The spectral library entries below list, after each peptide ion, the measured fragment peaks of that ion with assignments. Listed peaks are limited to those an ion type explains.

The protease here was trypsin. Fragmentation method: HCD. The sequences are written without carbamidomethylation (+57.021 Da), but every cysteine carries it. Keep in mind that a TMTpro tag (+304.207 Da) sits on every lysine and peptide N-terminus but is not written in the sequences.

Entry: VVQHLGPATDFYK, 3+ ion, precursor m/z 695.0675
mz[101.071]=4.68 (Q immonium)
mz[110.072]=98.29 (H immonium)
mz[120.081]=4.61 (F immonium)
mz[136.076]=4.91 (Y immonium)
mz[141.102]=3.72 (internal-PA-CO)
mz[155.082]=5.33 (internal-GP)
mz[169.097]=5.10 (internal-PA)
mz[223.156]=2.68 (internal-HL-CO)
mz[226.119]=4.17 (internal-GPA)
mz[251.151]=3.66 (internal-HL)
mz[252.134]=2.14 (internal-PAT-H2O)
mz[270.145]=2.62 (internal-PAT)
mz[305.215]=10.36 (whole tag)
mz[376.288]=7.92 (a1)
mz[384.738]=35.21 (b4++)
mz[385.172]=5.10 (internal-PATD)
mz[404.283]=25.46 (b1)
mz[441.280]=5.77 (b5++)
mz[451.320]=36.28 (y1)
mz[469.791]=12.26 (b6++)
mz[503.352]=32.18 (b2)
mz[518.318]=2.18 (b7++)
mz[553.836]=2.47 (b8++)
mz[595.354]=2.00 (b9-H2O++)
mz[603.416]=7.32 (a3)
mz[614.384]=24.95 (y2)
mz[631.410]=100.00 (b3)
mz[661.874]=5.84 (b10++)
mz[740.474]=9.60 (a4)
mz[761.452]=20.19 (y3)
mz[768.469]=20.80 (b4)
mz[853.558]=2.55 (a5)
mz[876.479]=11.59 (y4)
mz[881.554]=6.29 (b5)
mz[938.575]=4.82 (b6)
mz[977.527]=11.95 (y5)
mz[1048.565]=4.58 (y6)
mz[1145.618]=7.25 (y7)
mz[1202.639]=13.65 (y8)
mz[1315.724]=2.30 (y9)
P(correct): 0.99

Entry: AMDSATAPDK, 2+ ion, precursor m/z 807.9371
mz[305.215]=20.94 (whole tag)
mz[348.257]=10.02 (a1)
mz[376.252]=33.87 (b1)
mz[451.320]=52.15 (y1)
mz[479.298]=3.15 (a2)
mz[507.294]=12.42 (b2)
mz[566.348]=4.62 (y2)
mz[622.320]=46.03 (b3)
mz[663.400]=100.00 (y3)
mz[681.358]=2.81 (a4)
mz[691.343]=2.31 (b4-H2O)
mz[709.352]=18.14 (b4)
mz[734.438]=25.47 (y4)
mz[752.395]=6.76 (a5)
mz[762.378]=3.59 (b5-H2O)
mz[780.389]=23.89 (b5)
mz[798.932]=5.49 (p-H2O++)
mz[835.486]=15.50 (y5)
mz[853.441]=4.00 (a6)
mz[863.426]=15.49 (b6-H2O)
mz[881.437]=35.67 (b6)
mz[906.529]=6.36 (y6)
mz[924.479]=5.93 (a7)
mz[934.463]=21.19 (b7-H2O)
mz[952.474]=39.99 (b7)
mz[975.546]=1.82 (y7-H2O)
mz[993.555]=16.47 (y7)
mz[1108.582]=5.00 (y8)
mz[1164.555]=13.72 (b9)
mz[1239.624]=5.85 (y9)
P(correct): 0.99